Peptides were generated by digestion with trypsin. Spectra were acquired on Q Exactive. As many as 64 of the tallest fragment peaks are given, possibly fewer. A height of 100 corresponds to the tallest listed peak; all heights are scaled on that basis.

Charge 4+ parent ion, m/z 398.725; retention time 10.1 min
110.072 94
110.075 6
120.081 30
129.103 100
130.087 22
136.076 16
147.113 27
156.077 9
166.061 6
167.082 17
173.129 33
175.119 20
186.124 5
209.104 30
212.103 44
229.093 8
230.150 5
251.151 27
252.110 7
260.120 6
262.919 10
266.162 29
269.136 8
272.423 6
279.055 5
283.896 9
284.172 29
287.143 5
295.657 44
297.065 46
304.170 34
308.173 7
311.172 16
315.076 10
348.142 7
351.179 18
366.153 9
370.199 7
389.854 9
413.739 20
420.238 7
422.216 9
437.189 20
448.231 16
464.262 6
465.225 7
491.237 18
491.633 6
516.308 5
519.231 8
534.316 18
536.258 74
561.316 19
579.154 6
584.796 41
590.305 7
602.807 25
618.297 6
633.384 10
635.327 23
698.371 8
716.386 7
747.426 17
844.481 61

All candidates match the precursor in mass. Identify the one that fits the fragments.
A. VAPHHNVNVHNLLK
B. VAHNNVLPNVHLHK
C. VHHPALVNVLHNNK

B

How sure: 99%
Ions assigned: y(1) at 147.11; y(2) at 284.17; y(4) at 534.32; y(5) at 633.38; y(6) at 747.43; y(7) at 844.48; b(3) at 308.17; b(4) at 422.22; b(5) at 536.26; b(6) at 635.33; y(1)-H2O at 129.10; y(1)-NH3 at 130.09; y(2)-H2O at 266.16; y(4)-H2O at 516.31; b(5)-NH3 at 519.23; b(5)-NH3^2+ at 260.12; b(6)-NH3 at 618.30; int. PNV at 311.17; int. NVH at 351.18; int. HNN at 366.15; int. AHNN at 437.19; int. PNVH at 448.23; int. NVHL at 464.26; int. HNNV at 465.23; int. PNVHL at 561.32; int. PNVHLH at 698.37; Imm-H at 110.07